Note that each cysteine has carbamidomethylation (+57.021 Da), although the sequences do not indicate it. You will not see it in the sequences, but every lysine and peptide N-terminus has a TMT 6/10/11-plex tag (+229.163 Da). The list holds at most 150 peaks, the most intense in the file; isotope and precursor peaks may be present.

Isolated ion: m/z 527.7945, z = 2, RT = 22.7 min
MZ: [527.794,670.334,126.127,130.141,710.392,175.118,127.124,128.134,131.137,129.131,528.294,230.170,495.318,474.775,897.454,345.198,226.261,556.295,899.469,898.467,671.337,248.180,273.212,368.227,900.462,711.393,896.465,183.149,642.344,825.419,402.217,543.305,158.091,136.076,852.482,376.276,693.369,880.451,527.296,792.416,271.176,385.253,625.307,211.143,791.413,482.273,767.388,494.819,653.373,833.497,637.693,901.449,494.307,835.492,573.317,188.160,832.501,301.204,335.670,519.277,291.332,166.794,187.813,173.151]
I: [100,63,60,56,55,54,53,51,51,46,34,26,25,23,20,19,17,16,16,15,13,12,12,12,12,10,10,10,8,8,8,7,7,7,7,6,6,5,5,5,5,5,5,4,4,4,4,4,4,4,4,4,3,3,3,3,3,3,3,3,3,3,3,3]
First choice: DGPGNPLR
Chance of being right: 0.99
Mods: only the fixed ones | Precursor mass error: -2.4 ppm | Backbone bonds with an ion: 6 of 7 | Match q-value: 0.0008 | Neutral mass: 1053.574 Da | Residues whose order the peaks leave open: P3-G4
Explained peaks: 175.118 -> y1, 385.253 -> y3, 653.373 -> y6, 710.392 -> y7, 345.198 -> b1, 402.217 -> b2, 556.295 -> b4, 670.334 -> b5, 767.388 -> b6, 158.091 -> y1-NH3, 271.176 -> y2-NH3, 368.227 -> y3-NH3, 482.273 -> y4-NH3, 693.369 -> y7-NH3, 528.294 -> a4, 519.277 -> p-NH3 2+, 527.794 -> p 2+, 183.149 -> int. PL-CO, 211.143 -> int. PL, 230.170 -> tag ion, 126.127 -> reporter, 127.124 -> reporter, 128.134 -> reporter, 129.131 -> reporter, 130.141 -> reporter, 131.137 -> reporter, 671.337 -> b5 13C, 711.393 -> y7 13C

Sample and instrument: Biological source: Homo sapiens. The study examines how the kinase MST4 drives osteosarcoma cell proliferation. SaOS-2 osteosarcoma cells overexpressing MST4 were compared with empty-vector control cells (three dish replicates each) by TMT-labelled quantitative proteomics, with follow-up PRM validation and siRNA knockdown of candidate proteins. Cleavage enzyme: trypsin. Instrument used: Orbitrap Fusion. Fragmentation used: HCD.